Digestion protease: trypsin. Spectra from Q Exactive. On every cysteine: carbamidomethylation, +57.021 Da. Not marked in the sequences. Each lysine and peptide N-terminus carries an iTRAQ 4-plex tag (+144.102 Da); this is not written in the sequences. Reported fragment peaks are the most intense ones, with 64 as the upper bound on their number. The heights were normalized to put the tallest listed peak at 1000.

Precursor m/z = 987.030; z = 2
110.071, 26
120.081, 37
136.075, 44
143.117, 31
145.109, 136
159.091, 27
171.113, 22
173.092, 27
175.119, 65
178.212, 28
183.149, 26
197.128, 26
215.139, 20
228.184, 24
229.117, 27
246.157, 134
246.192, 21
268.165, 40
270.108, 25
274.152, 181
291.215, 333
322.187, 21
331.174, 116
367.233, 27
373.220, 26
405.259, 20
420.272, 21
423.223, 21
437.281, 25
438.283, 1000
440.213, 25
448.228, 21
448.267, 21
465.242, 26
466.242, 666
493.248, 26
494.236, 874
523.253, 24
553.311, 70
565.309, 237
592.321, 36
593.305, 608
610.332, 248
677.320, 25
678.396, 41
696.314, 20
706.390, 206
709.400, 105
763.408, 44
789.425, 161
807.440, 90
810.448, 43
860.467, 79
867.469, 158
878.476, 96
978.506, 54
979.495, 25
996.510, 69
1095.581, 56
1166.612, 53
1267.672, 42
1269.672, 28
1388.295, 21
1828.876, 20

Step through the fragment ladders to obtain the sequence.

The neutral mass calculated from the precursor m/z 987.030 and charge 2+ is 1972.045 Da.

In the y series, reading runs from the C-terminus and begins at water plus a proton (19.018):
y1 291.215: +272.197 = K(+144.10)
y2 438.283: +147.068 = F
y3 553.311: +115.028 = D
y4 610.332: +57.021 = G
y5 709.400: +99.068 = V
y6 810.448: +101.048 = T
y7 867.469: +57.021 = G
y8 996.510: +129.041 = E
y9 1095.581: +99.071 = V
y10 1166.612: +71.031 = A
y11 1267.672: +101.060 = T
Going from the last y ion to the whole peptide (MH+): 705.38 = residues left unassigned

Here is the b series, read from the N-terminus and starting from a proton (1.007):
b1 274.152: +273.145 = E with the terminal +144.10
b2 331.174: +57.022 = G
b3 494.236: +163.062 = Y
b4 593.305: +99.069 = V
b5 706.390: +113.085 = L/I
b6 807.440: +101.050 = T
b7 878.476: +71.036 = A

The peptide EGYVLTAVEGTVGDFK is the match, with a theoretical mass of 1972.040 Da. These steps cannot tell L from I.

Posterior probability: 99%
Fragment annotation: imm. F 120.081, imm. Y 136.075, int(AV-CO) 143.117, whole tag 145.109, int(AV) 171.113, int(TA) 173.092, int(LT-H2O) 197.128, int(LT) 215.139, int(VE) 229.117, a1 246.157, b1 274.152, y1 291.215, b2 331.174, y2-H2O 420.272, y2 438.283, a3 466.242, b3 494.236, y3 553.311, a4 565.309, y4-H2O 592.321, b4 593.305, y4 610.332, a5 678.396, b5 706.390, y5 709.400, b6-H2O 789.425, b6 807.440, y6 810.448, b7-H2O 860.467, y7 867.469, b7 878.476, prec-NH3++ 978.506, y8 996.510, y9 1095.581, y10 1166.612, y11 1267.672